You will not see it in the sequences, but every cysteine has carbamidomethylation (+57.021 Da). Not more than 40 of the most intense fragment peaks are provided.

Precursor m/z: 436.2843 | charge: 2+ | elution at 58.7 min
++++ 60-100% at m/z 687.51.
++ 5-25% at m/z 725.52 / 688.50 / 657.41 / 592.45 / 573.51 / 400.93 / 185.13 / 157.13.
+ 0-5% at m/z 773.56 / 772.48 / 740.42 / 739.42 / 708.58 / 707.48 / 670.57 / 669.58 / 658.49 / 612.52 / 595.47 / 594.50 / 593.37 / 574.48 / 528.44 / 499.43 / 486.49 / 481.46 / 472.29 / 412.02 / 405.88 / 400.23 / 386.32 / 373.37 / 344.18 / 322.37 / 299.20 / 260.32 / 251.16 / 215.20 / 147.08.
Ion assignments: {"260.32": "y2 +IK", "373.37": "y3 +L", "486.49": "y4 +I", "573.51": "y5 +S", "687.51": "y6 +N", "400.93": "y7++ +I", "185.13": "b2 +AI", "299.20": "b3 +N", "386.32": "b4 +S", "612.52": "b6 +IL", "725.52": "b7 +I", "669.58": "y6-H2O", "670.57": "y6-NH3", "708.58": "b7-NH3", "157.13": "a2", "574.48": "y5 M+1", "688.50": "y6 M+1"}
Potential peptides:
1. AINSILIK | confident
Mods: none
Elemental formula: C40H74N10O11
Theoretical neutral mass: 870.5539 Da
Intensity explained: 79%
Backbone bonds with an ion: 7 of 7
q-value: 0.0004
Protein: Enolase (eno, Q601S2)
Location: 352-359
Protein's organism: Mesomycoplasma hyopneumoniae

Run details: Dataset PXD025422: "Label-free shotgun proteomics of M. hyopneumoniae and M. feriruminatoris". The study covers Mesomycoplasma hyopneumoniae 232 and Mycoplasma feriruminatoris. Experimental condition: strain: 232; material: cells; medium: Hayflick medium without glucose with 0.5% sodium pyruvate; time: 48 h growth. The digestion used trypsin. How were the spectra acquired? On LTQ Orbitrap Velos, using CID. The fragment scans are low resolution (about ±0.5 m/z).